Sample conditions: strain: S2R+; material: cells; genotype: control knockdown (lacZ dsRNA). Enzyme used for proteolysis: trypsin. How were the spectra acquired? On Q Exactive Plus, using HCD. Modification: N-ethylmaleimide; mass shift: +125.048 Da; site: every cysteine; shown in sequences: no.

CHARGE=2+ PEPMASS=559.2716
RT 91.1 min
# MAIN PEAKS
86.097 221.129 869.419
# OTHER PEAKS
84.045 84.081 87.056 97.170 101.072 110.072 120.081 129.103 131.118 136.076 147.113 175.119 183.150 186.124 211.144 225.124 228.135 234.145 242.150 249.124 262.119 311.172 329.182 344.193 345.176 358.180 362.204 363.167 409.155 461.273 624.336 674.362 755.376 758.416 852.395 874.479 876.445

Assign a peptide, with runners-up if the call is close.
TFNMYVQSK (confidence 99%)

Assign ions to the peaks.
84.045 imm. Q-NH3
84.081 imm. K-NH3
87.056 imm. N
101.072 imm. Q
120.081 imm. F
129.103 y1-H2O
136.076 imm. Y
147.113 y1
221.129 a2
228.135 int. VQ
234.145 y2
249.124 b2
262.119 int. FN
344.193 y3-H2O
345.176 y3-NH3
362.204 y3
363.167 b3
409.155 int. NMY
461.273 y4
624.336 y5
755.376 y6
852.395 y7-NH3
869.419 y7

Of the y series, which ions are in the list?
y1, y2, y3, y4, y5, y6 and y7.

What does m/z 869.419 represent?
The peak at m/z 869.419 comes from y7, that is, the last 7 residues (NMYVQSK), charge 1+.

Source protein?
Endoribonuclease Dcr-2 (Dcr-2, A1ZAW0), residues 484 to 492 (other genes whose proteins hold it: 1).